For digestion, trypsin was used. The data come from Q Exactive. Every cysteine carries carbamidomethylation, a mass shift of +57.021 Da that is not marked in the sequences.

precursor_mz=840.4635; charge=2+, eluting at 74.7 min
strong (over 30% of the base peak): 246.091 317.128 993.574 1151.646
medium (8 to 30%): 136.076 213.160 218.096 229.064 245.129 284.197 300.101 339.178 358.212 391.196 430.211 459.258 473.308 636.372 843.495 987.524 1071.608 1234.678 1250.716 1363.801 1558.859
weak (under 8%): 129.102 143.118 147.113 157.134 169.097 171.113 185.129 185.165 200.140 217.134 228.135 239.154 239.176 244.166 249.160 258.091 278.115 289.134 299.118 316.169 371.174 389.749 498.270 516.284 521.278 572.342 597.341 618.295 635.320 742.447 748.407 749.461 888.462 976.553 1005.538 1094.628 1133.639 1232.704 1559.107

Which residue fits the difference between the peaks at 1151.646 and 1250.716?
Here the gap is 99.070, a match for valine (V) with its residue mass of 99.068.

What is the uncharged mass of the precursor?
It is 1678.912 Da, since (m/z − 1.00728) × 2 gives that value.

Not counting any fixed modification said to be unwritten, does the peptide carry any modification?
None.

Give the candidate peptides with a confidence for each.
NMALVGTPFIYNLVK 0.99

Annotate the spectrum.
b3+ (317.128), b2+ (246.091), y10+ (1151.646), y8+ (993.574), y11+ (1250.716), y5+ (636.372), b4+ (430.211), a2+ (218.096), PF internal (245.129), LV internal (213.160), y4+ (473.308), b3-NH3+ (300.101), IYN internal (391.196), immonium Y (136.076), b2-NH3+ (229.064), y12+ (1363.801), PFIYNL internal (748.407), LV-CO internal (185.165), y9+ (1094.628), y10-H2O+ (1133.639), y1+ (147.113), y6+ (749.461), PFIY internal (521.278), AL internal (185.129), a3+ (289.134), y1-H2O+ (129.102), NL internal (228.135), y8-NH3+ (976.553), PFIYN internal (635.320), NL-CO internal (200.140), YN internal (278.115), b3-H2O+ (299.118), PF-CO internal (217.134), AL-CO internal (157.134), y11-H2O+ (1232.704), MAL internal (316.169)
Likely co-fragmented peptide: GILYYDITGILTNPK (2+), giving b2+ (171.113), y2+ (244.166), b3+ (284.197), y3+ (358.212), y4+ (459.258), y5+ (572.342), y7+ (742.447), y8+ (843.495), y10+ (1071.608)